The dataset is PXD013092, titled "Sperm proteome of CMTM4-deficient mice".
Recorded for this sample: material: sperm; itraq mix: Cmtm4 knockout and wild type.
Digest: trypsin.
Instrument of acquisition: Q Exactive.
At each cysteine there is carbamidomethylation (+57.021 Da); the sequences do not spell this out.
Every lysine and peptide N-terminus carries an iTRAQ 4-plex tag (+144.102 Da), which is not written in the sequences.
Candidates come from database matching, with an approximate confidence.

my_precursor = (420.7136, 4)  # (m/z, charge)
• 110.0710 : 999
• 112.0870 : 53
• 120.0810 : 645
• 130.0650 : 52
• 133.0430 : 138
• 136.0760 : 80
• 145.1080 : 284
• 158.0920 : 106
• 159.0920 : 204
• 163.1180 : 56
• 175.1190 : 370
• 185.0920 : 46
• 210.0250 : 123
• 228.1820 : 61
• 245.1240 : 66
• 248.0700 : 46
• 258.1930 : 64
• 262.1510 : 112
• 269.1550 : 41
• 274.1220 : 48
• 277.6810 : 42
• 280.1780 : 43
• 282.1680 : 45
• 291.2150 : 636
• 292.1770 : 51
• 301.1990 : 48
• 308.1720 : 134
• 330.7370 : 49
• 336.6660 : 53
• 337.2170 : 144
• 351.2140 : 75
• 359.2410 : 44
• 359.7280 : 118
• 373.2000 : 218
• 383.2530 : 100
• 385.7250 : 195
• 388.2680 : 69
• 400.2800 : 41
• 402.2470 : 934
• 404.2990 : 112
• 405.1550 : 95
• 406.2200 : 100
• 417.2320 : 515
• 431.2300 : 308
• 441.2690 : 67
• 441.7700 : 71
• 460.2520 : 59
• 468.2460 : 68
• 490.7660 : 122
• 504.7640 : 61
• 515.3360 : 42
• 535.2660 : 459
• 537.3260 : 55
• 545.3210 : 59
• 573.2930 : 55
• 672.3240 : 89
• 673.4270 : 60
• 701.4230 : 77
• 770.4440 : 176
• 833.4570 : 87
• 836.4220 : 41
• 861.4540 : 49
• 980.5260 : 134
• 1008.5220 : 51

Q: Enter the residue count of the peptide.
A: The peptide is 12 residues long.

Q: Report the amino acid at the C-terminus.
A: That is arginine (R).

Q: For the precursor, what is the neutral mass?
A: The m/z less the proton mass (1.00728), all multiplied by 4, is 1678.825 Da.

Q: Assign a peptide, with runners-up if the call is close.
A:
* VRPGFCFHLCSR [99%]

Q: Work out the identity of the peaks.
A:
  110.0710 imm. H
  120.0810 imm. F
  535.2660 y4
  175.1190 y1
  431.2300 b6++
  145.1080 intact tag
  133.0430 imm. C(cam)
  980.5260 a7
  262.1510 y2
  158.0920 y1-NH3
  383.2530 b2-NH3
  405.1550 y3-NH3
  672.3240 y5
  833.4570 a6
  701.4230 b5
  351.2140 b5++
  245.1240 y2-NH3
  504.7640 b7++
  673.4270 a5
  537.3260 b4-NH3
  573.2930 b8++
  336.6660 y5++
  112.0870 imm. R-NH3
  1008.5220 b7
  861.4540 b6
  274.1220 internal-LC
  248.0700 internal-CS
  277.6810 b4++
  400.2800 b2

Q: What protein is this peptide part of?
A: ATP-dependent RNA helicase A (Dhx9, O70133), residues 770 to 781.